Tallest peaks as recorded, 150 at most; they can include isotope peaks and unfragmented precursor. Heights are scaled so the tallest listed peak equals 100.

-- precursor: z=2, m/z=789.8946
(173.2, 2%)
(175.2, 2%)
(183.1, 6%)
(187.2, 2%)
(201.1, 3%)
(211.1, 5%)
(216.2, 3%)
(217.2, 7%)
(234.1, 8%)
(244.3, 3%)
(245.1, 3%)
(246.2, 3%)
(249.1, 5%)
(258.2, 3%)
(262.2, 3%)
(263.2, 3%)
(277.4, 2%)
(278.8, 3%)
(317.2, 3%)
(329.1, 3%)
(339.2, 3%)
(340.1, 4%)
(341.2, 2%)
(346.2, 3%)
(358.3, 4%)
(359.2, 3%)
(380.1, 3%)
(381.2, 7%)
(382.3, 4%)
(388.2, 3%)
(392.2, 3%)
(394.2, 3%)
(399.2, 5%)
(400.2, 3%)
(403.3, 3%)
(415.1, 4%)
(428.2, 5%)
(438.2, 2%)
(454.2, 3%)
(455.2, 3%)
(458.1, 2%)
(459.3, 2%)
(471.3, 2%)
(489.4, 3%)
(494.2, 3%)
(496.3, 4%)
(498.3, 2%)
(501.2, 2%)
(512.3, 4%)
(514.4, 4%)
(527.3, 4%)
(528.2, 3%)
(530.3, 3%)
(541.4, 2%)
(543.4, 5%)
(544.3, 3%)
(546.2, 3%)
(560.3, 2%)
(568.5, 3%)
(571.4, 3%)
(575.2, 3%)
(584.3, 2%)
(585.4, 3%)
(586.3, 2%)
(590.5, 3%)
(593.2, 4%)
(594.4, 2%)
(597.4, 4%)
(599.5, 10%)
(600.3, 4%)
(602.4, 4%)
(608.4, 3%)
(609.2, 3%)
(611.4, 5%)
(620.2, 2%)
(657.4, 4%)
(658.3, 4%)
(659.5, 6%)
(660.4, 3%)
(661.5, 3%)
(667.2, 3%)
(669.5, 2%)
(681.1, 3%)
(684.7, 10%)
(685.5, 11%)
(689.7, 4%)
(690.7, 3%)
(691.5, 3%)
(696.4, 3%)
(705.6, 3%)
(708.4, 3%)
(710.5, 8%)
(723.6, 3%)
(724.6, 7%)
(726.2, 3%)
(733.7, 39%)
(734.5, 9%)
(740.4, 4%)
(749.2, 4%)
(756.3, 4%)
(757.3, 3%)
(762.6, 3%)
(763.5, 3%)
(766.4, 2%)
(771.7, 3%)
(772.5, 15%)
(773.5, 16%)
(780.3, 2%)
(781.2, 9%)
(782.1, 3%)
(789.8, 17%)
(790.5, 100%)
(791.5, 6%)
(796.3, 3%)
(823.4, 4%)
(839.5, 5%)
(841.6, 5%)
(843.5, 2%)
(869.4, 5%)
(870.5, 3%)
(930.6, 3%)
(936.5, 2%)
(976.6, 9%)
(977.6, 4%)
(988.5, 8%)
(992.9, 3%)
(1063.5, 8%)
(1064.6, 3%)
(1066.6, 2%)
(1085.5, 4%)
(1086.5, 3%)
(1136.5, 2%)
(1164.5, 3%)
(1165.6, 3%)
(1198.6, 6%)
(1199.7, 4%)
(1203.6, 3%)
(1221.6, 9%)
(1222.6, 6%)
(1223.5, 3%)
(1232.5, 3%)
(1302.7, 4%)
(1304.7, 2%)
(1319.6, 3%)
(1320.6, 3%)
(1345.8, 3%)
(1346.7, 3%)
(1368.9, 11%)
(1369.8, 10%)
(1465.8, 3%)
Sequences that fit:
1. LPFGTSHELTDFSK: near certain
Modified residues: none; Monoisotopic mass: 1577.7726 Da; Mass error: +1.3 ppm; Bonds covered: 12 of 13; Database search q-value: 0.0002; Neutral mass: 1577.775 Da; Order not fixed by the main ion series: S13-K14
Labelled peaks: 183.1 a2+, 211.1 b2+, 216.2 y2-H2O+, 217.2 y2-NH3+, 234.1 y2+, 340.1 b3-H2O+, 358.3 b3+, 381.2 y3+, 415.1 b4+, 496.3 y4+, 498.3 b5-H2O+, 585.4 b6-H2O+, 597.4 y5+, 611.4 y11++, 710.5 y6+, 733.7 y13++, 740.4 b7+, 781.2 prec-H2O++, 839.5 y7+, 869.4 b8+, 870.5 b8+ M+1, 976.6 y8+, 977.6 y8+ M+1, 1063.5 y9+, 1064.6 y9+ M+1, 1164.5 y10+, 1165.6 y10+ M+1, 1198.6 b11+, 1199.7 b11+ M+1, 1203.6 y11-H2O+, 1221.6 y11+, 1222.6 y11+ M+1, 1345.8 b12+, 1346.7 b12+ M+1, 1465.8 y13+

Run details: Recorded for this sample: organism: enrichment culture (Acetobacterium wieringae and Comamonas sp.); material: cells; medium: H2/bicarbonate minimal medium; treatment: no isoprene; time: 10 days. The protease here was trypsin. Spectra were acquired by HCD fragmentation; the instrument was Orbitrap Fusion Lumos. MS2 resolution: low (0.5 m/z tolerance).